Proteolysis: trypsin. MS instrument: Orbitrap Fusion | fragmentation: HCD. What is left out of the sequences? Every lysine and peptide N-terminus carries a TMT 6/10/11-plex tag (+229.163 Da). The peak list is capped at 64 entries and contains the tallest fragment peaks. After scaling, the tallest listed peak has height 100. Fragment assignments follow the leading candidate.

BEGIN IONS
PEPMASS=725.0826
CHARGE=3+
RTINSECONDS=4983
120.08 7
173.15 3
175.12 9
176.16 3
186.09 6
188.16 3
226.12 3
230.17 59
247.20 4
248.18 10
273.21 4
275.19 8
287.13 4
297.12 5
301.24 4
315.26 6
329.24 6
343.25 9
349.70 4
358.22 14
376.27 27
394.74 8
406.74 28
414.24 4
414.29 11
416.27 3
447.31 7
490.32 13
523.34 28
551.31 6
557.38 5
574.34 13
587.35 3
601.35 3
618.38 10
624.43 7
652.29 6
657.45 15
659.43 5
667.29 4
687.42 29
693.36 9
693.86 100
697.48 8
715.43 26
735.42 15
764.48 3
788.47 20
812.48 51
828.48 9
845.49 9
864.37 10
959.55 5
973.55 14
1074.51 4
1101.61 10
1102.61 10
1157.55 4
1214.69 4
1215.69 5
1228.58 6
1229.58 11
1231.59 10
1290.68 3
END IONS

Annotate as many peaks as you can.
230.17 = intact tag; 812.48 = y5; 687.42 = b5; 406.74 = y5++; 376.27 = y1; 715.43 = y4; 788.47 = b6; 358.22 = y4++; 973.55 = b8; 490.32 = y2; 574.34 = b4; 1102.61 = b9 isotope; 1101.61 = b9; 618.38 = y3; 845.49 = b7; 120.08 = imm F; 329.24 = b1; 659.43 = a5; 1215.69 = b10 isotope; 959.55 = y6; 301.24 = a1; 287.13 = int. TGQ; 1214.69 = b10; 349.70 = y4-NH3++; 601.35 = y3-NH3; 416.27 = b2

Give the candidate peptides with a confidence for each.
  VSTGLTGQQLFPPQNK, confident

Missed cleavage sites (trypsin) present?
It has none.